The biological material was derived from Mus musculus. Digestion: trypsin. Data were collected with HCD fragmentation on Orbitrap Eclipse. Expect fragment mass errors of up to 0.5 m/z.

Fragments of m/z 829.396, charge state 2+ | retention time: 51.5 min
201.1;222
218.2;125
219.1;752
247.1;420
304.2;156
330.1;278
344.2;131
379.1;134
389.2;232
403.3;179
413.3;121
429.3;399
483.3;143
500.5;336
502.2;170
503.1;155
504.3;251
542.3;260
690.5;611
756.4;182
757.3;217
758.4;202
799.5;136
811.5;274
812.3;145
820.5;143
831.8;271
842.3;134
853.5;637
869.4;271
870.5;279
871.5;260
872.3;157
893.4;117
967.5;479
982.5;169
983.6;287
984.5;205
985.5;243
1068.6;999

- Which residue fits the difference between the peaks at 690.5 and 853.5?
  The gap comes to 163.0. The residue that fits is tyrosine (Y), residue mass 163.1.

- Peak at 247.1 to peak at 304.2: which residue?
  The separation is 57.1, consistent with glycine (G) at residue mass 57.0.

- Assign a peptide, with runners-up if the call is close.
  {"FVGSQATNYGEDLTR": "confident"}

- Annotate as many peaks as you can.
  a2 at 219.1, b2 at 247.1, b3 at 304.2, y3 at 389.2, b5-NH3 at 502.2, y4 at 504.3, y6 at 690.5, prec-H2O++ at 820.5, y7 at 853.5, y8 at 967.5, y9 at 1068.6